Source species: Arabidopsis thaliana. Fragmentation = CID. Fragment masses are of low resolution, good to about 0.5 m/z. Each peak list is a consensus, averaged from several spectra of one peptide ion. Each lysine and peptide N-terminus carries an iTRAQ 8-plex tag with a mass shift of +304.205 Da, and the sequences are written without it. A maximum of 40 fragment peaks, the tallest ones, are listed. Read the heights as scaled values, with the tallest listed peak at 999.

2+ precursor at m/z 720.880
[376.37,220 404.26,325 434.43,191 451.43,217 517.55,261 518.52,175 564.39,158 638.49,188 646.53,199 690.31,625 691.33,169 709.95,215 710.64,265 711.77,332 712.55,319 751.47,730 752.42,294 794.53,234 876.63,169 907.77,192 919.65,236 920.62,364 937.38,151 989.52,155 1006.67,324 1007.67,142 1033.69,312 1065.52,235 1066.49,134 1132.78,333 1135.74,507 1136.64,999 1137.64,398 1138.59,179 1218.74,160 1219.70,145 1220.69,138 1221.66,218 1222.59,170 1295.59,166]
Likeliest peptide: AQADLYNWR, 0.95
Elemental formula: C58[13C]7H97N18[15N]O18
Calculated monoisotopic mass: 1439.7464 Da
Share of listed intensity explained: 28%
Taxon: Arabidopsis thaliana
Residues whose order the peaks leave open: A3-D4, Y6-R9
Ion assignments: y4 = 638.49, y5 = 751.47, y7 = 937.38, y8 = 1065.52, b1 = 376.37, b4 = 690.31, prec-H2O++ = 711.77, b4 13C = 691.33, y5 13C = 752.42, y8 13C = 1066.49